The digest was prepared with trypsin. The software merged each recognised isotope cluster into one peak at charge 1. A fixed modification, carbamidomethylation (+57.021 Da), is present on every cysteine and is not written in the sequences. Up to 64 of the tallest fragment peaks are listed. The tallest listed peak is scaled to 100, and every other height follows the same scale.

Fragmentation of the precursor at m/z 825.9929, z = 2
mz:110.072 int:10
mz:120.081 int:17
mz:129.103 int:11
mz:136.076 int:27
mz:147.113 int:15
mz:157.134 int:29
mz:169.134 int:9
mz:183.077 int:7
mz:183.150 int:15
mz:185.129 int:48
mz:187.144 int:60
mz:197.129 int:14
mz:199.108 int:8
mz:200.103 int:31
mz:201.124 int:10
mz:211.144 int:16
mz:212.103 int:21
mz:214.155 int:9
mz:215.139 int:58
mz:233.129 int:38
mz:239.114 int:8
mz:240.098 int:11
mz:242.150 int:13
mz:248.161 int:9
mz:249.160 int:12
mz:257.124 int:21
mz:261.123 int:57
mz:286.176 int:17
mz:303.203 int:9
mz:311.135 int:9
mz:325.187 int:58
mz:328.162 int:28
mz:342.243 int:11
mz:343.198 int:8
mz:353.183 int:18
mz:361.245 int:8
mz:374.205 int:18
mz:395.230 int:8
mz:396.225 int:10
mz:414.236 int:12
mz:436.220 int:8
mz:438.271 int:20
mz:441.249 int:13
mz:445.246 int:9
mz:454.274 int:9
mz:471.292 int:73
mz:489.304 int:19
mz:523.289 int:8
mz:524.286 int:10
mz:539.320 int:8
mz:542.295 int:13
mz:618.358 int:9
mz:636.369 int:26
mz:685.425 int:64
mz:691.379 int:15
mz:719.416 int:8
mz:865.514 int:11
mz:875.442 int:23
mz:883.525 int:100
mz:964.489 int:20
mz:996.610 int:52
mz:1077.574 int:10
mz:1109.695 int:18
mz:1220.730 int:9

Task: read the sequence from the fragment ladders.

The precursor sits at m/z 825.9929 with charge 2+, so the neutral mass is 1649.971 Da.

y series, reading in from the C-terminus, initial value water plus a proton (19.018):
y1 147.113: +128.095 = K
y2 248.161: +101.048 = T
y3 361.245: +113.084 = L/I
y4 489.304: +128.059 = Q
y6 685.425: +196.121 = possibly P + V (order not shown)
y8 883.525: +198.100 = possibly P + T (order not shown)
y9 996.610: +113.085 = L/I
y10 1109.695: +113.085 = L/I
Mass difference, last y ion to MH+: 541.28 = an open gap

The b series goes from the N-terminus, and its starting value is a proton (1.007):
b2 215.139: +214.132 = possibly L/I + T (order not shown)
b3 286.176: +71.037 = A
b4 414.236: +128.060 = Q
b5 542.295: +128.059 = Q
b? 865.514: +323.219 = an open gap

Given the precursor mass, the b ion at 865.514 and the y ion at 883.525 break bonds that are 97.05 apart: P
Given the precursor mass, the b ion at 865.514 and the y ion at 685.425 break bonds that are 101.05 apart: T

These steps get as far as <gap 214.132>AQQLLPT<gap 196.121>QLTK, leaving the gaps open. I and L are not distinguished.

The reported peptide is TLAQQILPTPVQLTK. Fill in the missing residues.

- TL: calculated 214.132, observed 214.132
- PV: calculated 196.121, observed 196.121
Whole peptide: calculated 1649.972 Da, measured 1649.971.

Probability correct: 0.99
Matched peaks:
147.113,y1
248.161,y2
361.245,y3
489.304,y4
685.425,y6
883.525,y8
996.610,y9
1109.695,y10
215.139,b2
286.176,b3
414.236,b4
542.295,b5
865.514,b8
129.103,y1-H2O
471.292,y4-H2O
1220.730,y11-NH3
197.129,b2-H2O
396.225,b4-H2O
524.286,b5-H2O
187.144,a2
157.134,int(LA-CO)
183.150,int(LP-CO)
185.129,int(LA)
199.108,int(PT)
200.103,int(AQ)
211.144,int(LP)
214.155,int(QI-CO)
242.150,int(QI)
257.124,int(QQ)
325.187,int(PVQ)
328.162,int(AQQ)
343.198,int(QLT)
395.230,int(PTPV)
438.271,int(PVQL)
441.249,int(LAQQ)
523.289,int(PTPVQ)
539.320,int(PVQLT)
636.369,int(PTPVQL)